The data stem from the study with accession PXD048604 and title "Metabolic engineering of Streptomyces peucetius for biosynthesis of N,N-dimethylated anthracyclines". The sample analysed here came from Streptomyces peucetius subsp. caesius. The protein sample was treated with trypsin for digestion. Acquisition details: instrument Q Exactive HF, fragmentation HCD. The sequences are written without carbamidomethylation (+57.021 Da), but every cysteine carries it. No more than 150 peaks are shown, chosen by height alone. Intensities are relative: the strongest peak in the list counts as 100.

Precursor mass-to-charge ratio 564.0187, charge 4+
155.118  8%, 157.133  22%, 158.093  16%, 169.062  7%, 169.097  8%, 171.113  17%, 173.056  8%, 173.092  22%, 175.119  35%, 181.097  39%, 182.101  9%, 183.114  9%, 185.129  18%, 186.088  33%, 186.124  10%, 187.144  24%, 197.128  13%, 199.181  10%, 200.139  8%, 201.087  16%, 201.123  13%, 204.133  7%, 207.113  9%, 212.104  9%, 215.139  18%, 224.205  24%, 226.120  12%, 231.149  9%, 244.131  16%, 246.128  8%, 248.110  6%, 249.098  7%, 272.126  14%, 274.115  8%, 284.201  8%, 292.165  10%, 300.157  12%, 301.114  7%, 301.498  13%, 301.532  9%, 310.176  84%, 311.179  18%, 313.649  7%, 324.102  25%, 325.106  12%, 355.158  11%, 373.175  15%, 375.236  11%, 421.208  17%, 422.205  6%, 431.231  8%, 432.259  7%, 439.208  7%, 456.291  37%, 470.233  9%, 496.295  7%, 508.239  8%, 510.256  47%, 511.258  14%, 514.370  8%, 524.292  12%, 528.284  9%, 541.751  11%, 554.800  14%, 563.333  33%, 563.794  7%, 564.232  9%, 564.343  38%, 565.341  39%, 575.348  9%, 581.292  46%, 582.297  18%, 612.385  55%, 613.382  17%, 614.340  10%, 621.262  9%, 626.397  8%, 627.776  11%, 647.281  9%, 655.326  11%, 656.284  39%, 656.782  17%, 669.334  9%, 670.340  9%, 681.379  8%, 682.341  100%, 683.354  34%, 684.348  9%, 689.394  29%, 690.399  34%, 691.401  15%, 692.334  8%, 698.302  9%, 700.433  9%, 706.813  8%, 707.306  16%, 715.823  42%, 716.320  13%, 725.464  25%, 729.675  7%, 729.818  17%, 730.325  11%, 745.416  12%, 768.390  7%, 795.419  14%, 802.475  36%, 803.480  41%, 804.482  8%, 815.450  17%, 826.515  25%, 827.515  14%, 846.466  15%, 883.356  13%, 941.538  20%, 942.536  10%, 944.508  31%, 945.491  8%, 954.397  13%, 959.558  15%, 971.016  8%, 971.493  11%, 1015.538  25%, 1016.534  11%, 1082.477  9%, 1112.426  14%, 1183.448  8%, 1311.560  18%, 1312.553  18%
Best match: KAFDRYDADGDGFITAAEYK
Conf.: highly likely
PTMs: none
Molecular formula: C101H145N25O34
Theoretical neutral mass: 2252.0386 Da
Precursor mass error: +3.2 ppm
Bonds covered: 9 of 19
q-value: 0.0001
From protein: EF-hand domain-containing protein (OGH68_25785, A0ABY6IF22)
Location: 9-28
Organism: Streptomyces peucetius
Observed mass: 2252.046 Da
Peak assignments:
183.114 b2-NH3
200.139 b2
226.120 internal TAA-H2O
244.131 internal TAA
272.126 internal AAE
292.165 y2-H2O
310.176 y2
311.179 y2 13C
421.208 y3-H2O
510.256 y4
511.258 y4 13C
541.751 b9^2
581.292 y5
582.297 y5 13C
627.776 b11^2
647.281 b12-H2O^2
656.284 b12^2
656.782 b12^2 13C
682.341 y6
729.818 b13^2
730.325 b13^2 13C
795.419 y7
1311.560 b12
1312.553 b12 13C
Apparently also in the isolation window: YCINSISLR/2 at m/z 563.29, with y1 175.119, b2 324.102, y3 375.236, y5 575.348, y6 689.394, y7 802.475